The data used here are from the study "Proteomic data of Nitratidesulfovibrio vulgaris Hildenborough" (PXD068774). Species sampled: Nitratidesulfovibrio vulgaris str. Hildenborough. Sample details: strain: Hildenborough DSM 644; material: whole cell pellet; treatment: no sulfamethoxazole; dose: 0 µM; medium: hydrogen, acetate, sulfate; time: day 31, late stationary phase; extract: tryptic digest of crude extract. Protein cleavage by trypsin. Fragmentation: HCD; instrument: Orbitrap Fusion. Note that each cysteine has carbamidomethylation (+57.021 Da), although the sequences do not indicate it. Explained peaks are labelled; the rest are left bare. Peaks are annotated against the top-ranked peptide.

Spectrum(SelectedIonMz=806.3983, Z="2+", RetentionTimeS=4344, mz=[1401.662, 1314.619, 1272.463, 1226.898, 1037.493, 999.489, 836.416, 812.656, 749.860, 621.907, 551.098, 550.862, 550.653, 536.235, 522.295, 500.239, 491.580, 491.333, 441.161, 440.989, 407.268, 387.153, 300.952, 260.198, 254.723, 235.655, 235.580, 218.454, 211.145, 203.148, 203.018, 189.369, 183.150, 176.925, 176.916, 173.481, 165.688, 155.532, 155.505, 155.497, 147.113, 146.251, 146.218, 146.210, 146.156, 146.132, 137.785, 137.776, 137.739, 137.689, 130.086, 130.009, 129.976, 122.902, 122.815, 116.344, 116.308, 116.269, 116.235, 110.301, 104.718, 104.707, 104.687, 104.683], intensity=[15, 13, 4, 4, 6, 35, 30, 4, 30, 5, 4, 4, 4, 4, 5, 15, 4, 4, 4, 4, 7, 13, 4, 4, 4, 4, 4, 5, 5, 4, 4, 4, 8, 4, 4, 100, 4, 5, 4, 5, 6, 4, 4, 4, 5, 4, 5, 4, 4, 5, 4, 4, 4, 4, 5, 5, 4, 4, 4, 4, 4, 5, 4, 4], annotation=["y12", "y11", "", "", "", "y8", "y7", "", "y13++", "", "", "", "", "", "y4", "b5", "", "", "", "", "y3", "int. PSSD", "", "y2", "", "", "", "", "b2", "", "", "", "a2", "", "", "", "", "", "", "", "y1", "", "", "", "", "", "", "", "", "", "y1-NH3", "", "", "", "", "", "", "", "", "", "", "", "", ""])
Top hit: LPSSDLYGQEDFLK (confidence 99%)
PTMs: none | Calculated monoisotopic mass: 1610.7828 Da | Error: -0.5 ppm | Intensity explained: 38% | Bonds covered: 10 of 13 | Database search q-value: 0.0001